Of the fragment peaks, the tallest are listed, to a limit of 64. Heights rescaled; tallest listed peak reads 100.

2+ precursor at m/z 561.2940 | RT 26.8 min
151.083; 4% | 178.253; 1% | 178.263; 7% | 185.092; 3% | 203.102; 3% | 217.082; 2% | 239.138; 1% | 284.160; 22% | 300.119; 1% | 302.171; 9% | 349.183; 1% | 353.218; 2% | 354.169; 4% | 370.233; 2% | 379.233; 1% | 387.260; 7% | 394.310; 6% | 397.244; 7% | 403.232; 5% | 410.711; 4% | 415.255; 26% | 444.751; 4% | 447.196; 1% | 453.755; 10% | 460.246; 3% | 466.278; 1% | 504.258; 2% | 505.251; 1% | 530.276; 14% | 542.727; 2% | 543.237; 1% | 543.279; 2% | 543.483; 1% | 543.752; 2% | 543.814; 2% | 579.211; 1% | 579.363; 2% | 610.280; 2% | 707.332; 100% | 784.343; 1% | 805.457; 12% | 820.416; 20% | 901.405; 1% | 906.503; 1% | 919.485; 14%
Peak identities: 349.183 (y3) | 610.280 (y6) | 707.332 (y7) | 354.169 (y7(2+)) | 820.416 (y8) | 410.711 (y8(2+)) | 919.485 (y9) | 460.246 (y9(2+)) | 203.102 (b2) | 302.171 (b3) | 415.255 (b4) | 185.092 (b2-18) | 284.160 (b3-18) | 397.244 (b4-18) | 387.260 (a4)
Interpretation: TTVLPSSSSSR - high
Modified residues: none
Theoretical neutral mass: 1120.5724 Da
Error: +0.9 ppm
Intensity explained: 70%
Bond coverage: 5 of 10
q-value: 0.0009
Species: Homo sapiens
Likely co-fragmented peptide: SETPEIRKY/2 at m/z 561.79, with 217.082 (b2) | 466.278 (y3) | 579.363 (y4) | 805.457 (y6) | 906.503 (y7)

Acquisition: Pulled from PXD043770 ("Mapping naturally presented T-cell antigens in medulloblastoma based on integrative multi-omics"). Sampled organism(s): Homo sapiens. Conditions of this sample: material: brain tumor tissue; clinical group: medulloblastoma; extract: HLA class I immunoprecipitation (W6/32). A protease was not used on the sample before the peptides were measured. Spectra from Orbitrap Fusion Lumos, fragmentation method CID.